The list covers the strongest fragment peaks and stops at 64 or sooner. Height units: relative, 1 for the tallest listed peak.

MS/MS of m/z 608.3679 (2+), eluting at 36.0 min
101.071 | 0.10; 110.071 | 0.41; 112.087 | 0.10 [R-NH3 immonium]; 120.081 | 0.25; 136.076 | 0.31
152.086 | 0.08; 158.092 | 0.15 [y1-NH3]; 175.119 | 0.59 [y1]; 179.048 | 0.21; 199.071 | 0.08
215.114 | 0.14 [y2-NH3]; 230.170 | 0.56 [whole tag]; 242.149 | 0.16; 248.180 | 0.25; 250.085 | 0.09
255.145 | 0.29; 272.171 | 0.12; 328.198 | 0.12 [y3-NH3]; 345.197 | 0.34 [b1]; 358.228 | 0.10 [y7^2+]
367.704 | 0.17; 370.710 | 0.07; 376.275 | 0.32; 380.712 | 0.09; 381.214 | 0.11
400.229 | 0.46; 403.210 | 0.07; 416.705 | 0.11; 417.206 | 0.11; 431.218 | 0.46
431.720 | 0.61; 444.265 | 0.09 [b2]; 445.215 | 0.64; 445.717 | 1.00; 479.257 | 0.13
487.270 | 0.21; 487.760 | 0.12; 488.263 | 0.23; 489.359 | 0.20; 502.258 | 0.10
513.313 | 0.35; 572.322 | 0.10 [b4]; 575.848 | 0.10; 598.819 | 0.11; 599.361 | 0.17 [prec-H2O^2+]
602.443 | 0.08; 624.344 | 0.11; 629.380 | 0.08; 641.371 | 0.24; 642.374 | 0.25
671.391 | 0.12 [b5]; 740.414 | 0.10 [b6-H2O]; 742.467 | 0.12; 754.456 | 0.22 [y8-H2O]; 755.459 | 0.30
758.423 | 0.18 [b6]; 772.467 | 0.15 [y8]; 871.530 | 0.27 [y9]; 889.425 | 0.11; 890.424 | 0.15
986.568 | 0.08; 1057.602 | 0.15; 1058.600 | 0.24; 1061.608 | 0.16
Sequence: (tmt)-DVGAVSILGR
Estimated probability: 99%
Mods: a TMT 6/10/11-plex tag on the N-terminus; Formula: C50[13C]4H95N14[15N]O16; Bond coverage: 7 of 9; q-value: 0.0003

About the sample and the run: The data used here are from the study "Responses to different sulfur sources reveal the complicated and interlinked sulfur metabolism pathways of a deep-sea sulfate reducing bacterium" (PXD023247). Taxon: Oceanidesulfovibrio marinus. Protease for the digest: trypsin. The mass spectrometer used was Q Exactive Plus, with HCD as the fragmentation method.